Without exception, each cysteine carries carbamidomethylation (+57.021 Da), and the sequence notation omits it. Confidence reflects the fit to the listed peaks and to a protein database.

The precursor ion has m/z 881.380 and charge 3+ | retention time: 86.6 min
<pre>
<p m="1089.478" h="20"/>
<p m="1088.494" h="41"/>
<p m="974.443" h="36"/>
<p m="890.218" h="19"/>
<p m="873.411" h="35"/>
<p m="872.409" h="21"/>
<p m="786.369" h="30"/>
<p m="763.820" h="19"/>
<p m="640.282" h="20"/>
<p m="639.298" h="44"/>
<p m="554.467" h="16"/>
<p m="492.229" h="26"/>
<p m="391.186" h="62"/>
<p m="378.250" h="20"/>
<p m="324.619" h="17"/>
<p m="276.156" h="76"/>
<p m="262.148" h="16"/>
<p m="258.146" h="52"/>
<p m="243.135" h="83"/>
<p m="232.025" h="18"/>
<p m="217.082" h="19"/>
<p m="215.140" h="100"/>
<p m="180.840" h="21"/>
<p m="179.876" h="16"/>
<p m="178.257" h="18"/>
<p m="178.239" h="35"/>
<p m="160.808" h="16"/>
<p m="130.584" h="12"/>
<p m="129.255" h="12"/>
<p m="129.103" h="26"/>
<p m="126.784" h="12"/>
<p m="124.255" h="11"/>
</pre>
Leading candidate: IESSYDKEEQSEENTSFFTN(deam)EK
Estimated probability: 0.90
Not ruled out: -
Elemental formula: C112H164N26O48; Calculated mass: 2641.1191 Da; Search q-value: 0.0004; Neutral mass: 2641.118 Da; Stretches of unproven order: I1-E2, S3-E13, E21-K22
Fragment ions:
129.103 → y1-H2O
215.140 → a2
217.082 → int ES
243.135 → b2
258.146 → y2-H2O
276.156 → y2
391.186 → y3
492.229 → y4
639.298 → y5
640.282 → b11-NH3^2
786.369 → y6
873.411 → y7
974.443 → y8
1088.494 → y9

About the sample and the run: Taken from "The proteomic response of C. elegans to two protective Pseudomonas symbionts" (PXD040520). Organism of origin: Caenorhabditis elegans. About 1,500 worms per replicate were lysed with SDS/guanidinium buffer, sonicated with glass beads, reduced, alkylated and digested by SP3. Label-free DDA HCD nanoLC-MS/MS used a 2 h gradient on a 50 cm C18 column with an Orbitrap Fusion Lumos. Conditions of this sample: material: whole body; genotype: wild type; treatment: Escherichia coli OP50 (control); time: 12 h post L4 (young adult); medium: peptone-free medium plates. Cleavage enzyme: trypsin. Peptides were fragmented with HCD and the spectra were recorded on Orbitrap Fusion Lumos.